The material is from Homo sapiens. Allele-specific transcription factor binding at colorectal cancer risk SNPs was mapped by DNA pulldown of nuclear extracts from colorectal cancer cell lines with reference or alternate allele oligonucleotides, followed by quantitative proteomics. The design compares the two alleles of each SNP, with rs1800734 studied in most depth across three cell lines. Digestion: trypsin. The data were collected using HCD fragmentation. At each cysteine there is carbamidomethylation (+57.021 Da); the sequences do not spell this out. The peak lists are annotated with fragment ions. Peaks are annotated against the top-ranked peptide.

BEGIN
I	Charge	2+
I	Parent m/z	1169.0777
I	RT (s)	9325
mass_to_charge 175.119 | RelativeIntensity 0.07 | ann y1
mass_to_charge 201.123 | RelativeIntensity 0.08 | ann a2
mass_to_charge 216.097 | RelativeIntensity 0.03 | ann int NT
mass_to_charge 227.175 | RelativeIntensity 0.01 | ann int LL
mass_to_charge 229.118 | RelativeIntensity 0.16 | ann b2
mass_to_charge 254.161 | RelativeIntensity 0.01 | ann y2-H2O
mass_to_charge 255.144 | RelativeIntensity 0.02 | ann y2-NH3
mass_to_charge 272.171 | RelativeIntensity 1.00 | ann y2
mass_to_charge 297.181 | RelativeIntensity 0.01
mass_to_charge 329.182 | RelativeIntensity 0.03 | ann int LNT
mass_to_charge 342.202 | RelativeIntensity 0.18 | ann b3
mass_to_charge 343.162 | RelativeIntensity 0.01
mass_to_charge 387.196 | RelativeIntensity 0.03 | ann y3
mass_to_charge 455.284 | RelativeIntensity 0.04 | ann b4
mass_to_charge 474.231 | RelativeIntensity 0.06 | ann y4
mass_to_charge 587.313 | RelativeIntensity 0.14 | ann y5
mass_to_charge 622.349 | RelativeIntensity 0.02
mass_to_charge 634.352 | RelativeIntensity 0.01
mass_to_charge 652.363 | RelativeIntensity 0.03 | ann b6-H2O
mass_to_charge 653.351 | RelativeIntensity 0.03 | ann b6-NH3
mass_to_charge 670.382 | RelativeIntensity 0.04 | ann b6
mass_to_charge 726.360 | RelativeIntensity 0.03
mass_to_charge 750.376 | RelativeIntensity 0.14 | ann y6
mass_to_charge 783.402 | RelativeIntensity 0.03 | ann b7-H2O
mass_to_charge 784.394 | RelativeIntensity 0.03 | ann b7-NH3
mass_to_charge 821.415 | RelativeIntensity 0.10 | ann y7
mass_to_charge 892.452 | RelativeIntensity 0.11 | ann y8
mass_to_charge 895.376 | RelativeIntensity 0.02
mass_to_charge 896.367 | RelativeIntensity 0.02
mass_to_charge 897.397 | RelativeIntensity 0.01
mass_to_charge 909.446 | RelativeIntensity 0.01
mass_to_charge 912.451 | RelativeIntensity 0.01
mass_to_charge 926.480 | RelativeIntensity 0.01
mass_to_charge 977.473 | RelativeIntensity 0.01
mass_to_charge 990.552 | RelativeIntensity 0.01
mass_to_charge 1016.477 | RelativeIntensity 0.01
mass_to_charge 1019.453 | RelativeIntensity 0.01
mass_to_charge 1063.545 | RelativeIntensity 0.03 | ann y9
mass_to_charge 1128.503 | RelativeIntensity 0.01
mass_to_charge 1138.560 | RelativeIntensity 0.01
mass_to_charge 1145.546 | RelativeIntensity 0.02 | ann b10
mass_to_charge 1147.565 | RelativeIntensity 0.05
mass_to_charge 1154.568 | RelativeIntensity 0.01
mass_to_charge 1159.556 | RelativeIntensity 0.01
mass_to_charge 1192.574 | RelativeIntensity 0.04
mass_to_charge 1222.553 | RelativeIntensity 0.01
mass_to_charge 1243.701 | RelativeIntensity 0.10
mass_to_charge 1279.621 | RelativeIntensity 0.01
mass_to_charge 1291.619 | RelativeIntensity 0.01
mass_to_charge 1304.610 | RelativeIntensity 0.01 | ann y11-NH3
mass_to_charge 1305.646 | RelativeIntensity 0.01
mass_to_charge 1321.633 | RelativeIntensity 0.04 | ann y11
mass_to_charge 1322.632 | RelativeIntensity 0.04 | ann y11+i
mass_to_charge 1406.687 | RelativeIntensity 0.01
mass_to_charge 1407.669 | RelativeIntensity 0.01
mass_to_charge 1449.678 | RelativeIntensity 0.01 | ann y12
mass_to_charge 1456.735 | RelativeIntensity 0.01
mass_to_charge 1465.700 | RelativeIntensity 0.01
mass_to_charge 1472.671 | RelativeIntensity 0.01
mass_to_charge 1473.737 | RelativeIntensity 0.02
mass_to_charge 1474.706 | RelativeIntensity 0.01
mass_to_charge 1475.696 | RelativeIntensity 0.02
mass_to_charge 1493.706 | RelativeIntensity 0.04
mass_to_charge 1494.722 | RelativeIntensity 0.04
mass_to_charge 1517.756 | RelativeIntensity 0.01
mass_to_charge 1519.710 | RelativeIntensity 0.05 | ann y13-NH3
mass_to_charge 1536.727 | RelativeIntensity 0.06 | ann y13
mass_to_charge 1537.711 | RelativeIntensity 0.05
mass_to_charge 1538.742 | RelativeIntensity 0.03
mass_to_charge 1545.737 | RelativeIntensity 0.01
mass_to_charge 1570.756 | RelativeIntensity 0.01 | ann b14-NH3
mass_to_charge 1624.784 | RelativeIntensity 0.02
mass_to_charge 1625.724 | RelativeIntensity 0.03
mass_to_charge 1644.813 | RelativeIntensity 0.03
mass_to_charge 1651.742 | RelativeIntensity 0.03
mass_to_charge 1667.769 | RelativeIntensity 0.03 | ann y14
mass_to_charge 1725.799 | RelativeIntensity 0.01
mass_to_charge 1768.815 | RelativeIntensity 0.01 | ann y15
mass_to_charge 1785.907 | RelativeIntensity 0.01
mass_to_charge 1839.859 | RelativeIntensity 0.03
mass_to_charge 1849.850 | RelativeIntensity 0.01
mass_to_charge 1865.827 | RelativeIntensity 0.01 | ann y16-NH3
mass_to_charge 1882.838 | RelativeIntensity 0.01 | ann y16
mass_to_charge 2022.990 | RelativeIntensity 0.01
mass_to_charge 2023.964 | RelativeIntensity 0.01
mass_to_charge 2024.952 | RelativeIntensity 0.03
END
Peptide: DLLLNTMSQEEK[Carbamyl]AAYLSDPR 0.99
Molecular formula: C99H161N27O36S
Mass error: +3.9 ppm
Explained intensity: 73%
Cleavages seen: 18 of 19
Precursor neutral mass: 2336.141 Da